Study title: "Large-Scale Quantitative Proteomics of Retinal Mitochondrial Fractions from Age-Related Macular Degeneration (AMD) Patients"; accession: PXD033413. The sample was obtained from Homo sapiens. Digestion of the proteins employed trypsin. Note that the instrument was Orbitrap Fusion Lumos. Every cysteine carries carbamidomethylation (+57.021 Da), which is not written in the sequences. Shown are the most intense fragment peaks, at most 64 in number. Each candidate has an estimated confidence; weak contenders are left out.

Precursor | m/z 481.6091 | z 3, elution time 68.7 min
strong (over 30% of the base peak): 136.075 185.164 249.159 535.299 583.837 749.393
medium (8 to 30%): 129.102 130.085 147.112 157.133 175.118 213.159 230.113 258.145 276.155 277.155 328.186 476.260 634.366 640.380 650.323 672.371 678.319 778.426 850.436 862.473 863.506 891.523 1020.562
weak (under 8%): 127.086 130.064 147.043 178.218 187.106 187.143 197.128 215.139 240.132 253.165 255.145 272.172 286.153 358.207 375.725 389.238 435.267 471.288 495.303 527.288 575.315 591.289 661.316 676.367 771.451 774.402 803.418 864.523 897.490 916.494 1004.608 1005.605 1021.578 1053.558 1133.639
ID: YLIRPQPWLEK (99%)
Elemental formula: C70H107N17O16
Theoretical neutral mass: 1441.8082 Da
Precursor mass error: -1.9 ppm
Intensity explained: 41%
From protein: Alpha-(1,6)-fucosyltransferase (FUT8, Q9BYC5)
Residues: 334-344
Precursor neutral mass: 1441.805 Da
Residues the ladder does not order: P5-Q6
Assignments: y1 (147.112), y2 (276.155), y3 (389.238), y4 (575.315), y5 (672.371), y7 (897.490), y8 2+ (527.288), y9 2+ (583.837), y10 2+ (640.380), b2 (277.155), b6 (771.451), y1-H2O (129.102), y1-NH3 (130.085), y2-H2O (258.145), a2 (249.159), IRPQ internal (495.303), Y immonium (136.075)